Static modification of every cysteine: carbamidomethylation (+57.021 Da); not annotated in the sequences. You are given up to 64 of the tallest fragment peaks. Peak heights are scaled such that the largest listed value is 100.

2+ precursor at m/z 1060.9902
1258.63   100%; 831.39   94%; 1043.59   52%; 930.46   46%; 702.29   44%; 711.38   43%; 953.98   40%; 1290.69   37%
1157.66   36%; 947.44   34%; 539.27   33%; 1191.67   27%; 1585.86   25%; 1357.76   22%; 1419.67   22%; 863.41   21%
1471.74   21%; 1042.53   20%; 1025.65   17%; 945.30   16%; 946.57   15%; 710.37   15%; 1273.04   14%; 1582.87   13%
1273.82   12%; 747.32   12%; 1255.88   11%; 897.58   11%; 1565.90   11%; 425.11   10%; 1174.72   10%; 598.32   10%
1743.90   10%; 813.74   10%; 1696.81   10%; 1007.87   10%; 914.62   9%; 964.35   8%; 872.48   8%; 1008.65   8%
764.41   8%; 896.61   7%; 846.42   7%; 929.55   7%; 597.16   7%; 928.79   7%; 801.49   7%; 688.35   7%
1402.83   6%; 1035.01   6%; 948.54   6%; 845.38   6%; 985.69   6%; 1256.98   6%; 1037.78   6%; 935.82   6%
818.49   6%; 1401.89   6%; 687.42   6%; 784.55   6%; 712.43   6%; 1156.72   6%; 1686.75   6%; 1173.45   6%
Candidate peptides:
1. VDYGTNNVTNLVEYNYDK - firm
PTMs: none
Chemical formula: C93H137N23O34
Calculated mass: 2119.9698 Da
Intensity explained: 71%
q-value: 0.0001
Species: Bacillus subtilis
Peak assignments:
1258.63   100% <y10>; 831.39   94% <y6>; 1043.59   52% <y8>; 930.46   46% <y7>; 702.29   44% <y5>; 711.38   43% <none>; 953.98   40% <y16^2>; 1290.69   37% <b12>
1157.66   36% <y9>; 947.44   34% <b9-NH3>; 539.27   33% <y4>; 1191.67   27% <b11>; 1585.86   25% <y13>; 1357.76   22% <y11>; 1419.67   22% <b13>; 863.41   21% <b8>
1471.74   21% <y12>; 1042.53   20% <none>; 1025.65   17% <none>; 945.30   16% <none>; 946.57   15% <b9-H2O>; 710.37   15% <none>; 1273.04   14% <none>; 1582.87   13% <b14>
1273.82   12% <none>; 747.32   12% <b7-NH3>; 1255.88   11% <none>; 897.58   11% <none>; 1565.90   11% <none>; 425.11   10% <y3>; 1174.72   10% <none>; 598.32   10% <none>
1743.90   10% <y15>; 813.74   10% <none>; 1696.81   10% <b15>; 1007.87   10% <none>; 914.62   9% <none>; 964.35   8% <b9>; 872.48   8% <y15^2>; 1008.65   8% <none>
764.41   8% <b7>; 896.61   7% <none>; 846.42   7% <b8-NH3>; 929.55   7% <none>; 597.16   7% <none>; 928.79   7% <none>; 801.49   7% <none>; 688.35   7% <none>
1402.83   6% <b13-NH3>; 1035.01   6% <none>; 948.54   6% <b9-NH3 iso1>; 845.38   6% <b8-H2O>; 985.69   6% <none>; 1256.98   6% <none>; 1037.78   6% <none>; 935.82   6% <none>
818.49   6% <none>; 1401.89   6% <none>; 687.42   6% <none>; 784.55   6% <y13-H2O^2>; 712.43   6% <none>; 1156.72   6% <none>; 1686.75   6% <y14>; 1173.45   6% <b11-H2O>

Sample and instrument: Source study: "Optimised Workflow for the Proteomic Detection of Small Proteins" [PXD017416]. The analysed material came from Bacillus subtilis subsp. subtilis str. 168. Recorded for this sample: strain: 168 trp+; material: cells; extract: trypsin digest; method: LTQ Orbitrap Elite, CID. The proteins were cleaved with trypsin. Dissociation method: CID. Low-resolution MS/MS; allow 0.5 m/z on fragment masses.